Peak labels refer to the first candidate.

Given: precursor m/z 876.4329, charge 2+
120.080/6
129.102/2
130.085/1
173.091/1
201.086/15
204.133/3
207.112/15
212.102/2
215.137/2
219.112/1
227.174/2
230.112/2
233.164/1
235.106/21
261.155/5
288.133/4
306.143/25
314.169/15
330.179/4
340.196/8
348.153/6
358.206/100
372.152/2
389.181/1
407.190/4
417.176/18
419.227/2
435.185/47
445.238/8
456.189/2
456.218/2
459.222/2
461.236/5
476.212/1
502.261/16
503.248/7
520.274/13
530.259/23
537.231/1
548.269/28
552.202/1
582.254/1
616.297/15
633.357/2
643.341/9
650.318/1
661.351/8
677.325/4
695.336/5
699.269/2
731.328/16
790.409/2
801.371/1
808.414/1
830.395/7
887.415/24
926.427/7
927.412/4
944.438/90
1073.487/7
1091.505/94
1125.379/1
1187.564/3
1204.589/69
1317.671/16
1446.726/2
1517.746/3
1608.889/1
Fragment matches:
  204.133 y2 +GK
  261.155 y3 +G
  358.206 y4 +P
  445.238 y5 +S
  502.261 y6 +G
  616.297 y7 +N
  731.328 y8 +D
  830.395 y9 +V
  887.415 y10 +G
  944.438 y11 +G
  1091.505 y12 +F
  1204.589 y13 +L
  1317.671 y14 +I
  1446.726 y15 +E
  1517.746 y16 +A
  235.106 b2 +SF
  306.143 b3 +A
  435.185 b4 +E
  548.269 b5 +I
  661.351 b6 +L
  808.414 b7 +F
  129.102 y1-H2O
  130.085 y1-NH3
  340.196 y4-H2O
  407.190 y9-NH3^2
  926.427 y11-H2O
  927.412 y11-NH3
  1073.487 y12-H2O
  1187.564 y13-NH3
  288.133 b3-H2O
  417.176 b4-H2O
  530.259 b5-H2O
  643.341 b6-H2O
  790.409 b7-H2O
  207.112 a2
  520.274 a5
  633.357 a6
  173.091 int. AE-CO
  201.086 int. AE
  212.102 int. PGG
  219.112 int. FA
  227.174 int. IL
  314.169 int. AEI
  348.153 int. FAE
  461.236 int. FAEI
  120.080 imm F
ID: SFAEILFGGVDNGSPGGK 0.99
Mods: none
Molecular formula: C78H118N20O26
Error: -0.8 ppm
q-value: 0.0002
Residues whose order the peaks leave open: S1-F2, G17-K18

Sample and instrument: The origin of the sample is Arabidopsis thaliana. Experimental condition: strain: Col-0; extract: anti-YFP co-immunoprecipitate. Digest: trypsin. Data acquired on Q Exactive. Processing: isotope clusters collapsed and converted to charge 1; other peaks left as measured.